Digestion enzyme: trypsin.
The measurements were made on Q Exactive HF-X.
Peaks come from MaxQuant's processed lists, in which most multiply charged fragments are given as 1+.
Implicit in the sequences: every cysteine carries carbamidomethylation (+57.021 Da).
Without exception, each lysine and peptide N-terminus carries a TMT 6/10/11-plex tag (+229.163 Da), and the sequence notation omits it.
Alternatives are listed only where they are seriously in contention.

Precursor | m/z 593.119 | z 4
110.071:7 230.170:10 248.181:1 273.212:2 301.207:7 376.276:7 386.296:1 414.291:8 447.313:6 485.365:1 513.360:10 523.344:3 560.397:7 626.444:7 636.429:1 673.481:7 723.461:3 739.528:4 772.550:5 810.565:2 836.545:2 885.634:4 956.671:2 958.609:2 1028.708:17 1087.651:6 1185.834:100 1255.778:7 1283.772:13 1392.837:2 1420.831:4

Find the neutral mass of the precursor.
Mass (neutral) 2368.447 Da, computed as (m/z − 1.00728) × 4.

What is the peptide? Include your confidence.
* VSQGKEPVHLLSLFK (prob. 0.99)

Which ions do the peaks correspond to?
imm. H (110.071), whole tag (230.170), y1 (376.276), y2 (523.344), y3 (636.429), y4 (723.461), y5 (836.545), b5 (958.609), b6 (1087.651), a8 (1255.778), b8 (1283.772), a9 (1392.837), b9 (1420.831)